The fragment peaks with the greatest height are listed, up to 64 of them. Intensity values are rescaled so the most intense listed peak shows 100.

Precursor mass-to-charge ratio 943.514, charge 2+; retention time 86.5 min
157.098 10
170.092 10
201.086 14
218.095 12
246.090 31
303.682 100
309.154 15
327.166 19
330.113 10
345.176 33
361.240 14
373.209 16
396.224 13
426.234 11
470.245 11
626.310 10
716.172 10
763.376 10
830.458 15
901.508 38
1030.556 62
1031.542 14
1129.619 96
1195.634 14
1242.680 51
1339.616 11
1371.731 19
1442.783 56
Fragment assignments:
m/z 361.240: y3 +TLK
m/z 830.458: y7
m/z 901.508: y8 +A
m/z 1030.556: y9 +E
m/z 1129.619: y10 +V
m/z 1371.731: y12 +EI
m/z 1442.783: y13 +A
m/z 345.176: b4
m/z 327.166: b4-H2O
m/z 426.234: b5-H2O
m/z 626.310: b7-H2O
m/z 157.098: int VG
m/z 201.086: int AE
Candidate: TSVGVAEIVEANNQLTLK (prob. 90%)
Chemical formula: C81H140N22O29
Share of listed intensity explained: 55%
Bond coverage: 8 of 17
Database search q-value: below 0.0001
Protein: Dihydrolipoyl dehydrogenase (lpdA, A0AAX1K1Q3)
Taxon: Streptococcus mutans
Measured neutral mass: 1885.013 Da
Order taken from the database: T1-G4, E7-I8, N12-L15, T16-K18

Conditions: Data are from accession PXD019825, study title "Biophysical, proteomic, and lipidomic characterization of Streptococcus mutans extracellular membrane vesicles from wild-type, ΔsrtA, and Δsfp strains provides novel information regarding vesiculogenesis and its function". Sample source (organism): Streptococcus mutans serotype C. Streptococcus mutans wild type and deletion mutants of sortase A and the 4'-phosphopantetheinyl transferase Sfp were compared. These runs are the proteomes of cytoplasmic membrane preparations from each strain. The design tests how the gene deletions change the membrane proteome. Sample conditions: material: cytoplasmic membrane; medium: Terleckyj defined medium; genotype: wild type. Digested with trypsin. The mass spectrometer used for acquisition was Q Exactive HF.